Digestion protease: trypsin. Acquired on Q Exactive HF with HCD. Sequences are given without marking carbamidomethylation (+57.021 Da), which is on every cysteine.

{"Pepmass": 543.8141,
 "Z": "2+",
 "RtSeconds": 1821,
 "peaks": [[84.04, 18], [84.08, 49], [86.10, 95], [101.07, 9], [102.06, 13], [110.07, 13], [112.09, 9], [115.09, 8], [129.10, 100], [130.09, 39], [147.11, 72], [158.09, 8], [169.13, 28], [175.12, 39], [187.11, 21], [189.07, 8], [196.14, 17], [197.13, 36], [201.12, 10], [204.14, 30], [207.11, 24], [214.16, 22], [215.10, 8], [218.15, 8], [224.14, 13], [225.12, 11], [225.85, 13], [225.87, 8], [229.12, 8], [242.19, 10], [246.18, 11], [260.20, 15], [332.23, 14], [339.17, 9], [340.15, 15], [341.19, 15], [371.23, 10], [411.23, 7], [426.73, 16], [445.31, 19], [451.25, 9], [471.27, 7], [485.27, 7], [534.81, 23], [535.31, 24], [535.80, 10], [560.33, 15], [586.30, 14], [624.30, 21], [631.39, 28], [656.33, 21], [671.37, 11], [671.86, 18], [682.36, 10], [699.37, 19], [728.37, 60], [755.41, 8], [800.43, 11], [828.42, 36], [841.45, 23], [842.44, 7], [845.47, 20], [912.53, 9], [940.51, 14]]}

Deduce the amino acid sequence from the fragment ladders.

The precursor has m/z 543.8141 and charge 2+, which gives a neutral mass of 1085.614 Da.

Start at 19.018 (water plus a proton) and follow the y series from the C-terminus:
y1 147.11: +128.09 = K
y2 204.14: +57.03 = G
y3 332.23: +128.09 = K
y4 445.31: +113.08 = L/I
y5 560.33: +115.02 = D
y6 631.39: +71.06 = A
y8 845.47: +214.08 = a gap that may be D + V (this step gives no order)
Subtracting the last y ion from MH+: 241.15 = a gap that may be L/I + Q (this step gives no order)

So far the sequence reads (241.15 Da)(214.08 Da)ADLKGK, with masses in place of the unread parts. L stands for leucine or isoleucine, which have the same mass.

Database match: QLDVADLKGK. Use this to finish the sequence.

The gap of 241.15 is QL, calculated 241.143.
The gap of 214.08 is DV, calculated 214.095.
Its calculated mass is 1085.608 Da, and the precursor gives 1085.614.

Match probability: 99%
Ions assigned:
147.11 y1
204.14 y2
332.23 y3
445.31 y4
560.33 y5
631.39 y6
845.47 y8
940.51 b9
129.10 y1-H2O
130.09 y1-NH3
187.11 y2-NH3
471.27 y9-NH3++
224.14 b2-H2O
225.12 b2-NH3
339.17 b3-H2O
340.15 b3-NH3
624.30 b6-H2O
101.07 a1
214.16 a2
534.81 prec-H2O++
84.04 imm. Q-NH3
84.08 imm. K-NH3
86.10 imm. L/I
535.31 prec-H2O++ 13C